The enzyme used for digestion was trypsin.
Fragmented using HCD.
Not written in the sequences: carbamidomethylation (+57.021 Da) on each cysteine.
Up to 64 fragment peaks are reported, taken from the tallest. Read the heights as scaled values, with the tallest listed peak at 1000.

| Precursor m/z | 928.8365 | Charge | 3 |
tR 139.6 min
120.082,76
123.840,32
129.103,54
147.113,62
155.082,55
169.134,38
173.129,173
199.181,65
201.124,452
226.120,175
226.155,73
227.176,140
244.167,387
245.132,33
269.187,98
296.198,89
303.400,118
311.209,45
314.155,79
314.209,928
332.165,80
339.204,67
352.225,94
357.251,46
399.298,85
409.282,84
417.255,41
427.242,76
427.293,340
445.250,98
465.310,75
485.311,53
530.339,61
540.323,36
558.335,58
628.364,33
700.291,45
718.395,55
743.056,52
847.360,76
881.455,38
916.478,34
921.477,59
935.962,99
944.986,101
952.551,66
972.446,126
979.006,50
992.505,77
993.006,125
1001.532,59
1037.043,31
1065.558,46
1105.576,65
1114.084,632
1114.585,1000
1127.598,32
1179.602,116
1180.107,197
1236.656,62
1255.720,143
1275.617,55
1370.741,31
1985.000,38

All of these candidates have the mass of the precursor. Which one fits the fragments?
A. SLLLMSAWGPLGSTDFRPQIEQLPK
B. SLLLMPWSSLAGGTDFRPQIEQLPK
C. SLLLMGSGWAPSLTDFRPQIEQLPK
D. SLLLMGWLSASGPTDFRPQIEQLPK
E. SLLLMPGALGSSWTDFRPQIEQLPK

E, i.e. SLLLMPGALGSSWTDFRPQIEQLPK. Matching b and y ions: 14 for A, 15 for B, 14 for C, 15 for D and 19 for E.

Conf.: 99%
Assignments: 120.082 is immonium F, 129.103 is y1-H2O, 147.113 is y1, 155.082 is int(PG), 173.129 is a2, 199.181 is int(LL-CO), 201.124 is b2, 226.120 is int(PQ), 226.155 is y2-H2O, 227.176 is int(LL), 244.167 is y2, 245.132 is int(LM), 296.198 is b3-H2O, 314.209 is b3, 339.204 is int(PQI), 357.251 is y3, 399.298 is a4, 409.282 is b4-H2O, 427.293 is b4, 485.311 is y4, 530.339 is a5, 540.323 is b5-H2O, 558.335 is b5, 628.364 is y10^2, 916.478 is y15^2, 944.986 is y16^2, 952.551 is y8, 993.006 is y17-NH3^2, 1001.532 is y17^2, 1037.043 is y18^2, 1065.558 is y19^2, 1105.576 is y20-NH3^2, 1114.084 is y20^2, 1114.585 is y20^2 M+1, 1179.602 is y21^2, 1180.107 is y21^2 M+1, 1255.720 is y10, 1370.741 is y11